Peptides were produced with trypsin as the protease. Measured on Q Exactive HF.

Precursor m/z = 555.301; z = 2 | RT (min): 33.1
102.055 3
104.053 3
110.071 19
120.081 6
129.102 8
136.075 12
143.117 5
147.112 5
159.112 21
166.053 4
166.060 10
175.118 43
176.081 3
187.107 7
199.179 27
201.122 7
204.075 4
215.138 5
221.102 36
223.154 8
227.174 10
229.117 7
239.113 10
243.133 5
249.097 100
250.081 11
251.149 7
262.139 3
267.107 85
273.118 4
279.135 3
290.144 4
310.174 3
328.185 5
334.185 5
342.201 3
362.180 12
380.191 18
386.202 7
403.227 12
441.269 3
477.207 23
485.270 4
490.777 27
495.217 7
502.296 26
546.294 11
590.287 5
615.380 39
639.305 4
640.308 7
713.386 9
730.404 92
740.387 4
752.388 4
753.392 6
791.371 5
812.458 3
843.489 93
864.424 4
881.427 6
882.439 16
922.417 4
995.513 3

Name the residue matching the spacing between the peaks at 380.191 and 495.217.
The spacing comes out at 115.026. That corresponds to aspartate (D), residue mass 115.027.

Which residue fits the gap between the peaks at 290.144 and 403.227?
With a residue mass of 113.084, leucine or isoleucine (L/I) matches the gap of 113.083.

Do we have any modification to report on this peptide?
Negative.

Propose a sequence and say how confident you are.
{"EHIDIVLDR": "almost certain"}

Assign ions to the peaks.
y1 at 175.118, y2 at 290.144, y3 at 403.227, y4 at 502.296, y5 at 615.380, y6 at 730.404, y7 at 843.489, y8^2 at 490.777, b2 at 267.107, b3 at 380.191, b4 at 495.217, y2-17 at 273.118, y3-17 at 386.202, y4-17 at 485.270, y6-17 at 713.386, b2-18 at 249.097, b3-18 at 362.180, b4-18 at 477.207, b5-18 at 590.287, a1 at 102.055, a2 at 239.113, p-18^2 at 546.294, int. ID-28 at 201.122, int. HI-28 at 223.154, int. ID at 229.117, int. HI at 251.149, int. DIV at 328.185, int. IDI at 342.201, int. IDIV at 441.269, H immonium at 110.071

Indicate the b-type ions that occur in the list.
b2, b3 and b4.